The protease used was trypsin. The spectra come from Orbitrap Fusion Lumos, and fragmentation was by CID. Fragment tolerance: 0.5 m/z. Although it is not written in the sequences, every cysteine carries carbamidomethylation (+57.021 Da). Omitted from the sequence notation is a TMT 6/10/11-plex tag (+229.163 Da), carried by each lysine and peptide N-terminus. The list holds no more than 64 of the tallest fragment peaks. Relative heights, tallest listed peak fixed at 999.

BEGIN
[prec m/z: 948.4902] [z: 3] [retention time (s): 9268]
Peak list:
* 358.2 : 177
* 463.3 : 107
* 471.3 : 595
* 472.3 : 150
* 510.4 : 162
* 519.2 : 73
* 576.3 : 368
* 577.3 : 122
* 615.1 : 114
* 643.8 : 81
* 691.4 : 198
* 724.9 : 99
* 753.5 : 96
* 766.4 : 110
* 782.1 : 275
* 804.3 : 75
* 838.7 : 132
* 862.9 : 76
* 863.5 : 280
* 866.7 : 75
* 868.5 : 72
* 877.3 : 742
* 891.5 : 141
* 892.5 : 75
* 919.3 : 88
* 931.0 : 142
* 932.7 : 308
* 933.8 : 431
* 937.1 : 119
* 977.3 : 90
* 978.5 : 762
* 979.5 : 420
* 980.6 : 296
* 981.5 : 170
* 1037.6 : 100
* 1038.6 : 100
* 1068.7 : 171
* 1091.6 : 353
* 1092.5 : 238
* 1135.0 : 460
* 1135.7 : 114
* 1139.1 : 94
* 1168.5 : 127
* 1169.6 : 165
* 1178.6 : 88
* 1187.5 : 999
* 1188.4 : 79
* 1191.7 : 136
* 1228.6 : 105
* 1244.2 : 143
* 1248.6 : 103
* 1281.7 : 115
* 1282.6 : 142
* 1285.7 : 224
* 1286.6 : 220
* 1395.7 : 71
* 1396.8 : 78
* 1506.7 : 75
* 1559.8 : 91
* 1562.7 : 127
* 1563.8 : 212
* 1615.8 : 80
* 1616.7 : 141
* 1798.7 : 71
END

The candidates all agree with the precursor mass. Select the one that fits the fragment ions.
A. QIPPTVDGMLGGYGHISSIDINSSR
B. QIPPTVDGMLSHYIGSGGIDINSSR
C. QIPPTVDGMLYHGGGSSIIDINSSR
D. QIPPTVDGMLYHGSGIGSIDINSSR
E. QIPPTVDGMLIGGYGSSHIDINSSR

QIPPTVDGMLGGYGHISSIDINSSR, choice A.

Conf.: 99%
Fragment annotation: 358.2 (b1+) | 463.3 (y4+) | 471.3 (b2+) | 472.3 (b2+ M+1) | 519.2 (b8++) | 576.3 (y5+) | 577.3 (y5+ M+1) | 615.1 (y11++) | 643.8 (y12++) | 691.4 (y6+) | 724.9 (y13++) | 753.5 (y14++) | 766.4 (b5+) | 782.1 (y15++) | 804.3 (y7+) | 838.7 (y16++) | 877.3 (b15++) | 891.5 (y8+) | 892.5 (y8+ M+1) | 932.7 (y18++) | 933.8 (b16++) | 977.3 (b17++) | 978.5 (y9+) | 979.5 (y9+ M+1) | 1037.6 (b8+) | 1091.6 (y10+) | 1092.5 (y10+ M+1) | 1135.0 (b20++) | 1168.5 (b9+) | 1187.5 (y23++) | 1228.6 (y11+) | 1281.7 (b10+) | 1282.6 (b23-H2O++) | 1285.7 (y12+) | 1286.6 (y12+ M+1) | 1395.7 (b12+) | 1562.7 (y15+) | 1615.8 (b14+)